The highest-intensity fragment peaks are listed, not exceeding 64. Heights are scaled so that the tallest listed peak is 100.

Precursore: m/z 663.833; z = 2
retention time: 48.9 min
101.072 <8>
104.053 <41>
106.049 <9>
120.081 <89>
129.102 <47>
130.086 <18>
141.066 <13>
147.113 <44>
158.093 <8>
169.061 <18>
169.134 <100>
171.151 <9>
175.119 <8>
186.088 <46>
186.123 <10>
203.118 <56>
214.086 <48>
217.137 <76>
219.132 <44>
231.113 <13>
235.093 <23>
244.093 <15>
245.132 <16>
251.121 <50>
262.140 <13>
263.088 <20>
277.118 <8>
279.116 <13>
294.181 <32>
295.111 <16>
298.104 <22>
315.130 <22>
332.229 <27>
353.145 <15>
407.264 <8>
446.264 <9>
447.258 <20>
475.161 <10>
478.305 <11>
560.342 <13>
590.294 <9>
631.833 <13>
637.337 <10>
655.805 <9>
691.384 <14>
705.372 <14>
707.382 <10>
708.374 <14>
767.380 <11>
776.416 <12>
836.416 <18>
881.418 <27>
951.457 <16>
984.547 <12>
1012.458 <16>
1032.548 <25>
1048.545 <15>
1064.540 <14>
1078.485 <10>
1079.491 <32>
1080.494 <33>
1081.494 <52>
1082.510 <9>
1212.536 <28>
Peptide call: FM(ox)NNLMIDGKK
Est. probability: 55%
Not ruled out: FMNNLM(ox)IDGKK [40%]
These differ only in where the modification sits.
Protein: Small ribosomal subunit protein uS7 (rpsG, A1B022) | Protein's organism: Paracoccus denitrificans | Precursor neutral mass: 1325.651 Da
Ion assignments (top candidate):
  104.053 immonium M
  120.081 immonium F
  129.102 y1-H2O
  130.086 y1-NH3
  147.113 y1
  231.113 b2-CH4SO
  295.111 b2
  332.229 y3
  447.258 y4
  560.342 y5
  590.294 y10 2+
  631.833 parent-CH4SO 2+
  691.384 y6
  1032.548 y9
Probable co-eluting peptide: ANEMNC(cam)EAIFK (2+), giving b2 186.088, y2 294.181, b3 315.130, y3 407.264, y4 478.305, y6 767.380, y7 881.418, y8 1012.458

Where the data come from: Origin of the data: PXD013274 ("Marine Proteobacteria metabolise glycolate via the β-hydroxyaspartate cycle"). This sample is of Paracoccus denitrificans PD1222 origin. Recorded for this sample: strain: PD1222; material: cells; time: mid-exponential phase; extract: SDS lysate, tryptic peptides (SP3). Digested with trypsin. The instrument in this experiment was Q Exactive.